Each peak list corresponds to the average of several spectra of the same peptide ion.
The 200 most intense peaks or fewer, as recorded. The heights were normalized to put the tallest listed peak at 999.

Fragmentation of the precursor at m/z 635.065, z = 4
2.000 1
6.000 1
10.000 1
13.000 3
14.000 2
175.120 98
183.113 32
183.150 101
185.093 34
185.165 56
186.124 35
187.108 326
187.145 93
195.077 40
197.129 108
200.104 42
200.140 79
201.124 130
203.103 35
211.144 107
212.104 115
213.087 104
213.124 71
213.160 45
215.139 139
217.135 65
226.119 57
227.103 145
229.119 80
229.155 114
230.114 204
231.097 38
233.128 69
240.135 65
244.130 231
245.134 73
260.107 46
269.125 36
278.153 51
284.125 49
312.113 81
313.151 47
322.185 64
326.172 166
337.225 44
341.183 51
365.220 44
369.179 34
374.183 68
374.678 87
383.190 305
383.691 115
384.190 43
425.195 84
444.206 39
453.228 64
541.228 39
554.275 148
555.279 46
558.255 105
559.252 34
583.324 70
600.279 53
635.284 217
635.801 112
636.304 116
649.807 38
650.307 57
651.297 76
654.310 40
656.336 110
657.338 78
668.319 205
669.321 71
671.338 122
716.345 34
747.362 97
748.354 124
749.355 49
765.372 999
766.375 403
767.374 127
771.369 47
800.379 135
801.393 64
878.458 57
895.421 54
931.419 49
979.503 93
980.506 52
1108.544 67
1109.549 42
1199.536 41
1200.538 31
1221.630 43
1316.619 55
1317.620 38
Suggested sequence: AKEDNIEMQGTVLETLPNTMFR (firm, 99%)
Modifications: none
Matched intensity: 63%
From protein: Translation initiation factor IF-1 (infA, P69222)
Position in protein: 2-23
Organism: Escherichia coli
Ion assignments:
ion	m/z
y6	765.37
y6 isotope	766.38
y6++	383.19
y5	668.32
y4	554.28
internal TL	215.14
b7	800.38
internal TV	201.12
y6 2nd isotope	767.37
b6	671.34
y6++ isotope	383.69
internal PN	212.10
internal TL-H2O	197.13
internal LP	211.14
b5	558.26
internal ET-H2O	213.09
internal LP-CO	183.15
y1	175.12
y6-H2O	747.36
y8	979.50
internal TL-CO	187.15
y6-NH3++	374.68
b2	200.14
y5-NH3	651.30
y5 isotope	669.32
y6-H2O++	374.18
y9	1108.54
y2	322.19
y3	453.23
b7 isotope	801.39
y7	878.46
y5-H2O	650.31
internal VL-CO	185.17
b12	1316.62
y8 isotope	980.51
b8	931.42
b14-NH3++	771.37
internal PNT	313.15
y4 isotope	555.28
internal MQ	260.11
internal VL	213.16
y10	1221.63
y6++ 2nd isotope	384.19
y9 isotope	1109.55
b11-H2O	1199.54
b6-NH3	654.31
b5-NH3	541.23
b4	444.21
internal ET	231.10
b12 isotope	1317.62
b12-H2O++	649.81
y4-NH3++	269.13
internal ET-CO	203.10
b5 isotope	559.25
b2-NH3	183.11
b11-H2O isotope	1200.54

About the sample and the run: Taxon: Escherichia coli. Fragmentation was carried out by HCD.